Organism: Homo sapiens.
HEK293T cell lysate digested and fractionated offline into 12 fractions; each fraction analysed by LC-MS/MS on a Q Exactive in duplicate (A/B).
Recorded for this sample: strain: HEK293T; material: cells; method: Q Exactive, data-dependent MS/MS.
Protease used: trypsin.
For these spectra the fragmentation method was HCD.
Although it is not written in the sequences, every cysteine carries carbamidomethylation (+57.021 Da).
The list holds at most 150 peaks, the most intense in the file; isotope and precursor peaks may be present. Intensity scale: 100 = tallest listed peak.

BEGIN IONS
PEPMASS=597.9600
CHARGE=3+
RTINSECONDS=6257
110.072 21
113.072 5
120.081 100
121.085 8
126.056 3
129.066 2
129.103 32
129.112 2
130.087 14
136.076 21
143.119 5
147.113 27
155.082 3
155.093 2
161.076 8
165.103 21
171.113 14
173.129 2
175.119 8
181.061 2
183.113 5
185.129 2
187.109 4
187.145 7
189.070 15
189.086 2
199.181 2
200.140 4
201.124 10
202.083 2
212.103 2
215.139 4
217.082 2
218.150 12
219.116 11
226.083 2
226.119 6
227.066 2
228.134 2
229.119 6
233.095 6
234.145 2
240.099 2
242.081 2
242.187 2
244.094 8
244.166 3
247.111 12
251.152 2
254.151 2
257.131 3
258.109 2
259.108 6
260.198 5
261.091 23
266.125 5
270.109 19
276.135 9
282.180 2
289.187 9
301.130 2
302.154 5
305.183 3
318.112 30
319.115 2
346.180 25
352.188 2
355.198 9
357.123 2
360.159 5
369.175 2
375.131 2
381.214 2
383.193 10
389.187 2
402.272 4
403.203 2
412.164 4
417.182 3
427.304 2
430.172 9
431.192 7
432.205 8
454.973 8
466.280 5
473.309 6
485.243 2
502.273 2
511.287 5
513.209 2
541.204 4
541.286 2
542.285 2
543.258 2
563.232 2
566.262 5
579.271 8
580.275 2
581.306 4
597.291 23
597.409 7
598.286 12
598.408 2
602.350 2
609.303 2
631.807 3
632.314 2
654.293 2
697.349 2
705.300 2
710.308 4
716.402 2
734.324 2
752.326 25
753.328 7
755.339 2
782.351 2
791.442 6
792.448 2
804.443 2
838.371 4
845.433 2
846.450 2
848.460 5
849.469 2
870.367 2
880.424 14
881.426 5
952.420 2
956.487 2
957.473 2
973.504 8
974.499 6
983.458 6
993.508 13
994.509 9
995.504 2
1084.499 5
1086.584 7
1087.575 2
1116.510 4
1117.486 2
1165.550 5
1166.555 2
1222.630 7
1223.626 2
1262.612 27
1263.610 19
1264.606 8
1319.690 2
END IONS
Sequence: LGMEVPGDIKGETCSAK (99%)
Precursor mass error: +2.2 ppm
Explained intensity: 35%
Neutral mass: 1790.858 Da
Peak assignments:
129.103: y1-H2O
130.087: y1-NH3
143.119: a2
147.113: y1
171.113: b2
200.140: y2-H2O
201.124: y2-NH3
218.150: y2
254.151: internal-VPG
270.109: internal-PGD
302.154: b3
305.183: y3
318.112: internal-GME
319.115: internal-GME 13C
360.159: internal-MEV
369.175: internal-VPGD
383.193: internal-EVPG
417.182: internal-GMEV
432.205: y8-NH3++
511.287: internal-PGDIK
566.262: y5
609.303: b6-H2O
631.807: y12++
632.314: y12++ 13C
752.326: y7
753.328: y7 13C
880.424: y8
881.426: y8 13C
993.508: y9
994.509: y9 13C
995.504: y9 13C2
1165.550: y11
1166.555: y11 13C
1262.612: y12
1263.610: y12 13C
1264.606: y12 13C2